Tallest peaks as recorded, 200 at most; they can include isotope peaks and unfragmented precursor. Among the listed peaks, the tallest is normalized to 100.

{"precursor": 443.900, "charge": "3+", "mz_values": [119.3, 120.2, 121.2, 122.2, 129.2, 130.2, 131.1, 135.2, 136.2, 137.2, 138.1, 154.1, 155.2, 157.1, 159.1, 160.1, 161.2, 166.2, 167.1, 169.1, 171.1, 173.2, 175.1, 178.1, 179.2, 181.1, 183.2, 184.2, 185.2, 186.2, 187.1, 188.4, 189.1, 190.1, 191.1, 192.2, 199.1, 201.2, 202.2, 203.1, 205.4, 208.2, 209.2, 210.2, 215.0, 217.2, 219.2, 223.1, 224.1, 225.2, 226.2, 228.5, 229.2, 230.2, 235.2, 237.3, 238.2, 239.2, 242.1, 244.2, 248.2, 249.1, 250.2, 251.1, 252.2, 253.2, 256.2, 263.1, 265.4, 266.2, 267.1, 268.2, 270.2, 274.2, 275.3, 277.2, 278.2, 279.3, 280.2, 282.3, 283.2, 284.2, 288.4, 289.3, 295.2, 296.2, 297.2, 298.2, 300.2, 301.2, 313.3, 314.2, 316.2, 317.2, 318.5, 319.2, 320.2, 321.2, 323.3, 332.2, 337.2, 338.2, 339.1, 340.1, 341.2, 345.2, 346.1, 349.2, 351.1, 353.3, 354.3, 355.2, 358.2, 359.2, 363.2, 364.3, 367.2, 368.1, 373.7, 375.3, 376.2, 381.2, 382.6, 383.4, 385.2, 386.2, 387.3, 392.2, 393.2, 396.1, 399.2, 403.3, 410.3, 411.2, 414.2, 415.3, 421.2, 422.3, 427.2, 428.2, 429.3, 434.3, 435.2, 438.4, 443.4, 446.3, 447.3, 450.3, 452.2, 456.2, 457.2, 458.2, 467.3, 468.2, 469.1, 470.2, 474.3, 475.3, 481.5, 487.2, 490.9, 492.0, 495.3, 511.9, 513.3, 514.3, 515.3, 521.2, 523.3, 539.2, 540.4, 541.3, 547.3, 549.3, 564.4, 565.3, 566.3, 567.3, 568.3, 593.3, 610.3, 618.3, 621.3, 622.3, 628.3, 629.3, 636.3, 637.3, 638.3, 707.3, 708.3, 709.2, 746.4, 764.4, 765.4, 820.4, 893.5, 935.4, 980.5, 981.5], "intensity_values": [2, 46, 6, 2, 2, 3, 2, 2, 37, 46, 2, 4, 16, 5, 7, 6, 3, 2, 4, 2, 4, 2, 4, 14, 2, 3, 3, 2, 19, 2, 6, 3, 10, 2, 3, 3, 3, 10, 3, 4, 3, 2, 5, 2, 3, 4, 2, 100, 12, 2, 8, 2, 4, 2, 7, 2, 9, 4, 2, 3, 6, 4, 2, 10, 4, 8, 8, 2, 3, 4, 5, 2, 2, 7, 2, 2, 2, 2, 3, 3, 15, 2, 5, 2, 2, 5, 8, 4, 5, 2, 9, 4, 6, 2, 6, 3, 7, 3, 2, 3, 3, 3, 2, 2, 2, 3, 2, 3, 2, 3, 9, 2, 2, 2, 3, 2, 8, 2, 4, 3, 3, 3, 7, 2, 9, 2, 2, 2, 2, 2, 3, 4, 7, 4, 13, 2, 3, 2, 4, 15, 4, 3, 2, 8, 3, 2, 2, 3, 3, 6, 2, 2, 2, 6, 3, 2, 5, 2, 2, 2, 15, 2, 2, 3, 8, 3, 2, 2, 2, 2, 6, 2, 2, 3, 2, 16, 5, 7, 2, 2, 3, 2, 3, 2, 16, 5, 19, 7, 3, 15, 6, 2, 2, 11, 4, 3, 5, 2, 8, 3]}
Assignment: SYVSEK(+8)DVTSAK(+8)
Assignment confidence: secure
Mods: a heavy SILAC label on K6 and a heavy SILAC label on K12; Elemental formula: C44[13C]12H92N10[15N]4O22; Bonds covered: 10 of 11; Source protein: Leucine-rich PPR motif-containing protein, mitochondrial (LRPPRC, P42704)
Annotated peaks:
mz,ion
223.1,a2
137.2,y1-H2O
136.2,immonium Y
155.2,y1
628.3,y6
490.9,y9++
414.2,y4
764.4,y7
251.1,b2
313.3,y3
226.2,y2
513.3,y5
980.5,y9
629.3,y6 iso1
893.5,y8
765.4,y7 iso1
981.5,y9 iso1
514.3,y5 iso1
415.3,y4 iso1

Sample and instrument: The biological material was derived from Homo sapiens. Spectra from Orbitrap Fusion. Low-resolution MS/MS; allow 0.5 m/z on fragment masses.